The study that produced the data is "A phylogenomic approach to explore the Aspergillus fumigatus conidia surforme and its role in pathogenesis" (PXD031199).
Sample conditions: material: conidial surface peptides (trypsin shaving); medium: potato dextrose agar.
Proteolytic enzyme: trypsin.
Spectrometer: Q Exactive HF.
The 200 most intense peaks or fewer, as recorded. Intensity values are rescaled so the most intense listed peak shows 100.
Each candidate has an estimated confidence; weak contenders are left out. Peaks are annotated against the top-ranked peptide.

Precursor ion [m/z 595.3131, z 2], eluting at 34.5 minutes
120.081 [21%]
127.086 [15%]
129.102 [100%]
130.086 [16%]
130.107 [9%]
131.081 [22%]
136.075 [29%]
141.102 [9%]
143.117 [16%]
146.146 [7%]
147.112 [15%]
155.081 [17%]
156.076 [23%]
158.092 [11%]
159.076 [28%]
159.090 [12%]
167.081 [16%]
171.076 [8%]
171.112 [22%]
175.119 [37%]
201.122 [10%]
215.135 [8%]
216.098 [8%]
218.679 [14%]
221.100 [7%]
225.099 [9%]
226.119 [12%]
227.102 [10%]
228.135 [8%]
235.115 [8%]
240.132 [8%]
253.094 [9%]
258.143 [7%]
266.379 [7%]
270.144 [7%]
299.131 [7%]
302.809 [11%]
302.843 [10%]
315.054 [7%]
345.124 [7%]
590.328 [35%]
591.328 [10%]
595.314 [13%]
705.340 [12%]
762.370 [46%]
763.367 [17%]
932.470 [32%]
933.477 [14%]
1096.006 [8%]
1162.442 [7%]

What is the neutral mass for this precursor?
Take the m/z, subtract 1.00728, multiply what remains by 2, and you get 1188.612 Da.

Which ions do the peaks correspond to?
m/z 131.081: a2
m/z 158.092: y1-NH3
m/z 159.076: b2
m/z 175.119: y1
m/z 228.135: AVG internal
m/z 240.132: b3-H2O
m/z 258.143: b3
m/z 590.328: y6
m/z 591.328: y6+i
m/z 595.314: p²⁺
m/z 705.340: y7
m/z 762.370: y8
m/z 763.367: y8+i
m/z 932.470: y10
m/z 933.477: y10+i

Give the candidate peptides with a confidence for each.
SAVGLGDGTVASR [99%]

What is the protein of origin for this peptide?
NADH dehydrogenase [ubiquinone] 1 beta subcomplex subunit 7 (ALT_1413, A0AAN4PCS5, Aspergillus lentulus), residues 9 to 21; the same sequence is also encoded elsewhere (other genes: 2).

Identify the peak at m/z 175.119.
The ion y1 gives the peak at m/z 175.119; it corresponds to the last residue (R), charge 1+.